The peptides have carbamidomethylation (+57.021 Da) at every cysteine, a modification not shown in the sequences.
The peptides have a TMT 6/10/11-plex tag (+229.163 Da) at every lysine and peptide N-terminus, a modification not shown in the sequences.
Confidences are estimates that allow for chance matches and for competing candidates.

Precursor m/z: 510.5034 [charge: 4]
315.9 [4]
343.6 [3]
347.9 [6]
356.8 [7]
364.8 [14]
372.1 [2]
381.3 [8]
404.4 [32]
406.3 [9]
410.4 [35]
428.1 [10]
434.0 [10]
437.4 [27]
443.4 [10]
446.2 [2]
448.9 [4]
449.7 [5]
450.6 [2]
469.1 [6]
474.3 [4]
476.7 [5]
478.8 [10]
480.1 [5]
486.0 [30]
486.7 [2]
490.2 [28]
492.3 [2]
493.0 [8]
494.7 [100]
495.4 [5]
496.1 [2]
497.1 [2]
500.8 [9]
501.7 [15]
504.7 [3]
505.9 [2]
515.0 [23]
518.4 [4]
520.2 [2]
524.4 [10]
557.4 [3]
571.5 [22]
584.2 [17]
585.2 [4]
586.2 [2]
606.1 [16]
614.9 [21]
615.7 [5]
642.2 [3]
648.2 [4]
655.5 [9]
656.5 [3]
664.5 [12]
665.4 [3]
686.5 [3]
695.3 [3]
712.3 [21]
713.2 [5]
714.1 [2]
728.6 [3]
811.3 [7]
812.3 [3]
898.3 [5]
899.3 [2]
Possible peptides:
1) NRLDYHISVQDM(ox)M(ox)R - 99%
Mods: oxidation on M12 and oxidation on M13
Calculated mass: 2037.9927 Da
Precursor mass error: -4.0 ppm
Bonds covered: 7 of 13
Protein: ATP synthase peripheral stalk subunit b, mitochondrial (Atp5pb, P19511)
Residues: 195-208
Measured neutral mass: 2037.984 Da
Residues whose order the peaks leave open: N1-D4, Y5-H6, M12-R14
Labelled peaks: {"364.8": "b4(2+)", "404.4": "b8-H2O(3+)", "406.3": "y6(2+)", "410.4": "b8(3+)", "443.4": "b9(3+)", "449.7": "y7(2+)", "469.1": "y3", "486.0": "b10(3+)", "515.0": "b6(2+)", "571.5": "b7(2+)", "584.2": "y4", "585.2": "y4 13C", "606.1": "b8-H2O(2+)", "614.9": "b8(2+)", "655.5": "b9-H2O(2+)", "664.5": "b9(2+)", "712.3": "y5", "713.2": "y5 13C", "811.3": "y6", "812.3": "y6 13C", "898.3": "y7", "899.3": "y7 13C"}

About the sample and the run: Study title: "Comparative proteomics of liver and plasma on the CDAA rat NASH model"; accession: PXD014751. The material is from Rattus norvegicus. The sample: strain: Han Wistar (RjHan:WI); time: 12 weeks on diet; diet: CDAA and CSAA animals mixed in one TMT plex. Enzyme used for proteolysis: trypsin. Instrument used: Orbitrap Fusion Lumos. Fragmentation used: CID. Fragment tolerance: 0.5 m/z.